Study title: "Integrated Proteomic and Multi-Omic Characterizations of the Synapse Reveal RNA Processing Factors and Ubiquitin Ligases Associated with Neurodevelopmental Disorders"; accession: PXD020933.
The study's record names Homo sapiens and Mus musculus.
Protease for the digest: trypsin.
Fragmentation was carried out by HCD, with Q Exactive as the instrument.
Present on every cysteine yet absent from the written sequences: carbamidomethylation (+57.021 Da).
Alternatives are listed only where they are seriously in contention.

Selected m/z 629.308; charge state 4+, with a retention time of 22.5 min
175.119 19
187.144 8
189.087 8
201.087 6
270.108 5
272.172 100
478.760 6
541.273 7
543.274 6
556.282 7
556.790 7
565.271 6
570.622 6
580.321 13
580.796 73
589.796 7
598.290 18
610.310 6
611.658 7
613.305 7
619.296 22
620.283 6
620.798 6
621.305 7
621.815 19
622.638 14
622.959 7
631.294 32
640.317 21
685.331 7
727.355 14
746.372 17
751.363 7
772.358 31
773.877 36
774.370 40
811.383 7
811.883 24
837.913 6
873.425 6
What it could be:
1) TSSEKVNPESSGKTNPVSSGPGDPR, strong, 90%
Modifications: none
Formula: C102H168N32O42
Intensity explained: 38%
Bonds covered: 9 of 24
Taxon: Homo sapiens
Precursor neutral mass: 2513.203 Da
Annotated peaks: 175.119 (y1), 189.087 (b2), 270.108 (int(PGD)), 272.172 (y2), 541.273 (y5), 598.290 (y6), 685.331 (y7), 746.372 (b7), 772.358 (y8), 773.877 (b15 2+)